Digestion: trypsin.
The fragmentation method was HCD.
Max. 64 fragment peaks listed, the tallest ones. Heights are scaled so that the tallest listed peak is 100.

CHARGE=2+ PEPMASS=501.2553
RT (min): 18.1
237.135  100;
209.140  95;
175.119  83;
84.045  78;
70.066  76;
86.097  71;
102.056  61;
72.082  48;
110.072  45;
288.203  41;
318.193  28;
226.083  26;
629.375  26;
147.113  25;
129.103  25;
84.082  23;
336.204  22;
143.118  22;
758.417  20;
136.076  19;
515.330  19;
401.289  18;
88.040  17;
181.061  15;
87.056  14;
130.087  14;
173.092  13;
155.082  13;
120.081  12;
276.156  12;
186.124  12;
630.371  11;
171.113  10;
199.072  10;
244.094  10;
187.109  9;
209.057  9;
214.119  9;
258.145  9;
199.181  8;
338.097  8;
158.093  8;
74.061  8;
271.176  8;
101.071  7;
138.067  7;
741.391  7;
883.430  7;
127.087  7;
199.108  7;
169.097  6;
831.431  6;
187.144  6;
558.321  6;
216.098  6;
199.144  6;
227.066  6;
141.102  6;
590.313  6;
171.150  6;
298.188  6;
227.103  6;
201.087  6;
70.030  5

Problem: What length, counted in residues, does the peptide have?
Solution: A total of 8 residues.

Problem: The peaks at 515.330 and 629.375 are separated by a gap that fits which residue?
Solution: Observed 114.045, residue mass 114.043, matched to asparagine (N).

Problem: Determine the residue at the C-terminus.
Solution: The residue is arginine (R).

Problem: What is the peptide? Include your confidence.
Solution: ENENNLLR - 99%

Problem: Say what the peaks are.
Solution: 175.119 (y1) | 84.045 (imm. E-18) | 86.097 (imm. L/I) | 102.056 (a1) | 288.203 (y2) | 226.083 (b2-18) | 629.375 (y5) | 758.417 (y6) | 515.330 (y4) | 401.289 (y3) | 87.056 (imm. N) | 244.094 (b2) | 158.093 (y1-17) | 271.176 (y2-17) | 741.391 (y6-17) | 216.098 (a2) | 227.066 (b2-17)

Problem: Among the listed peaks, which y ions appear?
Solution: y1, y2, y3, y4, y5 and y6.

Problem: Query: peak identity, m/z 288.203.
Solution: Peak at m/z 288.203, assigned y2: the last 2 residues (LR), charge 1+.